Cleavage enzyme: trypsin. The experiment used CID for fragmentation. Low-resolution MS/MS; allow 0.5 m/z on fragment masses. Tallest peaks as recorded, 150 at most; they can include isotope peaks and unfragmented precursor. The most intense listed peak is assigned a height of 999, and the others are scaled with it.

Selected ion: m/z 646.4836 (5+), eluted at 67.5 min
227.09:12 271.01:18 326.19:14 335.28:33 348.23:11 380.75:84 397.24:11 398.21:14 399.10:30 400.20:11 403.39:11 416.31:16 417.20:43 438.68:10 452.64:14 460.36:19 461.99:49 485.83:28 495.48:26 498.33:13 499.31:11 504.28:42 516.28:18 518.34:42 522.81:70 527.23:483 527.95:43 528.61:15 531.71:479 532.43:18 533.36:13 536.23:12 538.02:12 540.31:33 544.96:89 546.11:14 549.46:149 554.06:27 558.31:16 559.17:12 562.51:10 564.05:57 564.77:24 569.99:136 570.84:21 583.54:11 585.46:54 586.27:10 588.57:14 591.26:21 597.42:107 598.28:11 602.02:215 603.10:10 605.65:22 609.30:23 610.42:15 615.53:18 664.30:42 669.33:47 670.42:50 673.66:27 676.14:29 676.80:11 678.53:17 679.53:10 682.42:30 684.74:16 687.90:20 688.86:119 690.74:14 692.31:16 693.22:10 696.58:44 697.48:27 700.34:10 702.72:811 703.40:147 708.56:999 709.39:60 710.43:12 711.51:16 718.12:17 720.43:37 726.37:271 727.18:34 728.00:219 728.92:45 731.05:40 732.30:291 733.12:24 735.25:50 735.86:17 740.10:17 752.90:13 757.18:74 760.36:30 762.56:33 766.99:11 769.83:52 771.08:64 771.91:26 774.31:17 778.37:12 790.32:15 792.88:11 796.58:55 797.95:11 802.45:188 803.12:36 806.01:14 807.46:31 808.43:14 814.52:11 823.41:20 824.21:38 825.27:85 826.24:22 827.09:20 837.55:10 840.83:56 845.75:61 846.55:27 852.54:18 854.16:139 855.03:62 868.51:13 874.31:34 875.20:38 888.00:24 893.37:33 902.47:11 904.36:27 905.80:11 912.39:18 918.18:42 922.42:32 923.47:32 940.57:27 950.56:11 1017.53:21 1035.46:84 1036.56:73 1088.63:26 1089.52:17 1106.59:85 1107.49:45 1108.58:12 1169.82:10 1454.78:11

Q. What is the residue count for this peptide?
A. Residues: 27.

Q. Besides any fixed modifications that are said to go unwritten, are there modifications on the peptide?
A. No, there is none to report.

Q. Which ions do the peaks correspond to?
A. 708.56 (y17+++); 702.72 (y17-H2O+++ or y17-NH3+++); 732.30 (y18+++); 726.37 (y18-H2O+++ or y18-NH3+++); 728.00 (y11++); 802.45 (y20+++); 703.40 (y5+); 854.16 (y13-H2O++); 569.99 (y13-H2O+++ or y13-NH3+++); 825.27 (b7+); 1106.59 (b10+); 380.75 (y6++); 1035.46 (b9+); 1107.49 (b10+ 13C); 540.31 (y4+); 922.42 (b8+); 760.36 (y6+); 904.36 (b8-H2O+); 888.00 (b16++); 609.30 (b5+); 826.24 (b7+ 13C); 591.26 (b5-H2O+); 1017.53 (b9-H2O+)

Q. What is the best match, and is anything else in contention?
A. FGSWMTDPLAPEGDNRVWYMDGYHNNR
Reliability: 0.99

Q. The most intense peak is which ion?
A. m/z 708.56 is y17+++: the last 17 residues (PEGDNRVWYMDGYHNNR), charge 3+.

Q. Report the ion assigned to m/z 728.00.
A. The identity of the m/z 728.00 peak is y11++: the last 11 residues (VWYMDGYHNNR), charge 2+.